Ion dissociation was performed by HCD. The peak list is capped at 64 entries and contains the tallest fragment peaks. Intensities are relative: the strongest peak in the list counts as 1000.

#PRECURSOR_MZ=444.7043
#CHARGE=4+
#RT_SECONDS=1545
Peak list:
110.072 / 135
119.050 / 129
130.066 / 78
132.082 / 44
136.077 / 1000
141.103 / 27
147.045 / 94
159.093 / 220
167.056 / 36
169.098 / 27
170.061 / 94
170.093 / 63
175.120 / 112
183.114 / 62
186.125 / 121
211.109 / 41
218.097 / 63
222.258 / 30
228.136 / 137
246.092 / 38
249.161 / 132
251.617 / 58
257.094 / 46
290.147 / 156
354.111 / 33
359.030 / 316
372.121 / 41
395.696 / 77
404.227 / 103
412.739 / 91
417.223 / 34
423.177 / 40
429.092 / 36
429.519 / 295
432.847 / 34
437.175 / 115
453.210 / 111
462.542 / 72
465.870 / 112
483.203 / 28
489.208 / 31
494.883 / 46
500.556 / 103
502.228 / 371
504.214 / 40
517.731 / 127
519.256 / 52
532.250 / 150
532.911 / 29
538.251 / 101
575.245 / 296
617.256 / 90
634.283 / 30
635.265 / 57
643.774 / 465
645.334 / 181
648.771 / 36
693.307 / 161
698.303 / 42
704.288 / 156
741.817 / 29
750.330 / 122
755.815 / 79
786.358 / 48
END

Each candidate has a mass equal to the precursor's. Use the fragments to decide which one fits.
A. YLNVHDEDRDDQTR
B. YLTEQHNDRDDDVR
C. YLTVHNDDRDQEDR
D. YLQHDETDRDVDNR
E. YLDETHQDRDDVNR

Candidate A.

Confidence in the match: 99%
What each peak is:
* 110.072 = imm. H
* 136.077 = imm. Y
* 175.120 = y1
* 228.136 = int LN
* 249.161 = a2
* 251.617 = y4-NH3^2+
* 395.696 = y6^2+
* 404.227 = y3
* 429.519 = y10^3+
* 453.210 = y7^2+
* 462.542 = y11^3+
* 500.556 = y12^3+
* 502.228 = y4-NH3
* 517.731 = y8^2+
* 519.256 = y4
* 538.251 = y13^3+
* 575.245 = y9^2+
* 617.256 = y5-NH3
* 634.283 = y5
* 635.265 = y10-NH3^2+
* 643.774 = y10^2+
* 693.307 = y11^2+
* 741.817 = b12-H2O^2+
* 750.330 = y12^2+